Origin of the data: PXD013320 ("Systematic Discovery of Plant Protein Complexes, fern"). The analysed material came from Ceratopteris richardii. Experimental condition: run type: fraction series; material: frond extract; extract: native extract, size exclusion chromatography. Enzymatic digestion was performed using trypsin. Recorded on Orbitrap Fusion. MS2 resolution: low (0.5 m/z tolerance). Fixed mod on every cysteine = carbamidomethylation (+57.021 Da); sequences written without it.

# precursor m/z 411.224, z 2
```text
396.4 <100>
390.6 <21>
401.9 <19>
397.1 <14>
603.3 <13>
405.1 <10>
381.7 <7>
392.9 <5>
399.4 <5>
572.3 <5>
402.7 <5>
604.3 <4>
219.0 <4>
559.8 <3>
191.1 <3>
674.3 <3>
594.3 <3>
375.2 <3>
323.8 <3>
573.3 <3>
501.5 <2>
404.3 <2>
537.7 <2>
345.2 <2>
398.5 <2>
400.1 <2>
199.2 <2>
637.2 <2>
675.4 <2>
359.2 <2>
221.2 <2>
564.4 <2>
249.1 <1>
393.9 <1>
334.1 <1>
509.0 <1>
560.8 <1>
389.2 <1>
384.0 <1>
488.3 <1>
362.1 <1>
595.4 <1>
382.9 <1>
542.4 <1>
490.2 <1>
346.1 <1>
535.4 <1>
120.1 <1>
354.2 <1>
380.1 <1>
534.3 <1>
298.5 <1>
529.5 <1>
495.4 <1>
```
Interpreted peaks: a2 = 191.1, b2 = 219.0, y3 = 375.2, precursor-18^2 = 401.9, y5 = 603.3, y5 M+1 = 604.3, y6 = 674.3
Candidate peptides:
#1 FADLIDK [very strong, 99%]
Formula: C38H60N8O12; Calculated monoisotopic mass: 820.4331 Da; Intensity explained: 18%; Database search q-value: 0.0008; Residues the ladder does not order: D3-L4, I5-K7